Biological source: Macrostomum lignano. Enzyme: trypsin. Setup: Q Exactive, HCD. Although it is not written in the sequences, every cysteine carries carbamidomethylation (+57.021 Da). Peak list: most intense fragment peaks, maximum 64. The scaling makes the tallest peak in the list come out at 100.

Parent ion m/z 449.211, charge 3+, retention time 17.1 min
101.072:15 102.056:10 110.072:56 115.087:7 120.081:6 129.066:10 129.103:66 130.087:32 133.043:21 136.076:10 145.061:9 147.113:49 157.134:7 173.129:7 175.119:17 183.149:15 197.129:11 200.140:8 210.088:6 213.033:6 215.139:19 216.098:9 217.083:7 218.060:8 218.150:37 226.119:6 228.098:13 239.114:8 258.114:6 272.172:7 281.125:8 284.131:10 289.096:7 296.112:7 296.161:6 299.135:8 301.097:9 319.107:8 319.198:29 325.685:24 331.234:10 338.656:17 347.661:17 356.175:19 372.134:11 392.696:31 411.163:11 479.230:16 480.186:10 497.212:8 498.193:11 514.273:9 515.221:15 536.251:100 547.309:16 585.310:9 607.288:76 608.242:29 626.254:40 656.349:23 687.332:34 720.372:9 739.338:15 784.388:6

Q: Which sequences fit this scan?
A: DGTHSQLAGCTAK
Match confidence: very high
Alternatives: none

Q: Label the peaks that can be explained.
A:
- y1, 147.113
- y2, 218.150
- y3, 319.198
- y4, 479.230
- y5, 536.251
- y6, 607.288
- y7, 720.372
- b4, 411.163
- b5, 498.193
- b6, 626.254
- b7, 739.338
- y1-H2O, 129.103
- y1-NH3, 130.087
- y2-H2O, 200.140
- b5-H2O, 480.186
- b6-H2O, 608.242
- a2, 145.061
- internal AG, 129.066
- internal SQ, 216.098
- internal GC, 218.060
- internal TH, 239.114
- internal AGC, 289.096
- internal GCT-H2O, 301.097
- internal GCT, 319.107
- imm. Q, 101.072
- imm. H, 110.072
- imm. C(cam), 133.043

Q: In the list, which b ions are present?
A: b4, b5, b6 and b7.

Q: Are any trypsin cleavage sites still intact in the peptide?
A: Missed sites: 0.

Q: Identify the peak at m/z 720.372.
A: The ion y7 accounts for m/z 720.372: the last 7 residues (LAGCTAK), charge 1+.

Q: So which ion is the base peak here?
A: What appears at m/z 536.251 is y5, namely the last 5 residues (GCTAK), charge 1+.